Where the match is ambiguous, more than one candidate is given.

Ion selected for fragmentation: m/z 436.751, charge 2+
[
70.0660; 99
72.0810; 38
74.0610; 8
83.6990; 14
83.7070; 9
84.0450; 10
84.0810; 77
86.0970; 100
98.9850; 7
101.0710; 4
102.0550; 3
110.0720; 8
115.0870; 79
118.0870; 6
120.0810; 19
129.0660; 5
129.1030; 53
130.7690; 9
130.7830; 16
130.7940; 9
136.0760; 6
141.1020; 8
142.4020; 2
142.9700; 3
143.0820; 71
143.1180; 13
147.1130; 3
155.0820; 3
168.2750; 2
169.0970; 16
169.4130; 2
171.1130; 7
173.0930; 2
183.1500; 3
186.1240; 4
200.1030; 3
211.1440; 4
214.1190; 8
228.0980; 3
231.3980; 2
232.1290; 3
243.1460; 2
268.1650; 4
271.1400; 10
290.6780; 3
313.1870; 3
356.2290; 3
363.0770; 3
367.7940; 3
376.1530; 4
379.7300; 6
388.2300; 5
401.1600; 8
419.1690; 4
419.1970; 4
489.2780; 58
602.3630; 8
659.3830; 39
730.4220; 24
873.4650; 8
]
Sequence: AAAGITRNV (0.99)
PTMs: none
Elemental formula: C36H65N13O12
Monoisotopic mass: 871.4876 Da
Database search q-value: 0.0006
From protein: Receptor expression-enhancing protein 6 (REEP6, Q96HR9)
Position in protein: 165-173
Species: Homo sapiens
Fragment annotation:
- Imm-L/I, 86.10
- a2, 115.09
- b2, 143.08
- y4, 489.28
- y6, 659.38
- Imm-V, 72.08
- y7, 730.42
- internal GI-CO, 143.12
- b4, 271.14
- Imm-T, 74.06
- b3, 214.12
- y5, 602.36
- internal GI, 171.11
- y1, 118.09
- y3, 388.23
- internal AG, 129.07
- a3, 186.12
- internal AG-CO, 101.07
- internal AAG, 200.10
- internal AAGI, 313.19
- y2, 232.13
- a4, 243.15

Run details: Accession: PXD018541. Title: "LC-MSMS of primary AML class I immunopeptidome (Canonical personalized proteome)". Organism: Homo sapiens. Sample conditions: material: leukemic blasts; clinical group: acute myeloid leukemia; extract: MHC class I peptides. No enzymatic digestion preceded the measurement of these peptides. Data were collected on Q Exactive HF.